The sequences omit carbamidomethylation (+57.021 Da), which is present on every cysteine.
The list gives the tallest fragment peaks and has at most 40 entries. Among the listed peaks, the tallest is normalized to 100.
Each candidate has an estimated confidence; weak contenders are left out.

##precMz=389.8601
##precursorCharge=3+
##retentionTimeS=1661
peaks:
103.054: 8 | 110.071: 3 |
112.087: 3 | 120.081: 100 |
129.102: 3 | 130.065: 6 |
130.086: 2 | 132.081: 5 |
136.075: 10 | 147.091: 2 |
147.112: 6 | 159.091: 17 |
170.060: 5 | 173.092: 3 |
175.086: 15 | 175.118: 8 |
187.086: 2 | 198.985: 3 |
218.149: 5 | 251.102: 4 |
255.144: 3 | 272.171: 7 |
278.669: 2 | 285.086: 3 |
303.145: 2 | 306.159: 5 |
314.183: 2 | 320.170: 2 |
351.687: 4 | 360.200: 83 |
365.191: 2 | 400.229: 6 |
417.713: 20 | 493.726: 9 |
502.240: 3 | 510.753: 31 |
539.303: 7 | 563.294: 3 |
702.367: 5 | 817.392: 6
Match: FWDYRQPR
Certainty: 99%
Elemental formula: C55H74N16O13 | Calculated monoisotopic mass: 1166.5621 Da | Bond coverage: 7 of 7 | Source protein: GATOR2 complex protein WDR59 (WDR59, Q6PJI9) | Position in protein: 218-225 | Species: Homo sapiens | Observed mass: 1166.558 Da
Fragment annotation: 175.118 y1 | 272.171 y2 | 400.229 y3 | 278.669 y4(2+) | 360.200 y5(2+) | 417.713 y6(2+) | 510.753 y7(2+) | 255.144 y2-NH3 | 539.303 y4-NH3 | 702.367 y5-NH3 | 351.687 y5-NH3(2+) | 817.392 y6-NH3 | 502.240 y7-NH3(2+) | 306.159 a2 | 320.170 YR internal | 112.087 imm. R-NH3 | 120.081 imm. F | 136.075 imm. Y | 159.091 imm. W

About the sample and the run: Sample: Homo sapiens. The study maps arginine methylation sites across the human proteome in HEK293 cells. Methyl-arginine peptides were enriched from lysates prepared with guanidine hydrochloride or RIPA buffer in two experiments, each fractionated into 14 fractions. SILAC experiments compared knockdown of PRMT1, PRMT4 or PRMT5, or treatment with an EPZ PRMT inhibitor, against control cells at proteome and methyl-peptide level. Sample details: strain: HEK293; material: cells; extract: total proteome; method: SILAC labelling; fraction: 01. Protein digestion was performed with trypsin. Fragmentation = HCD.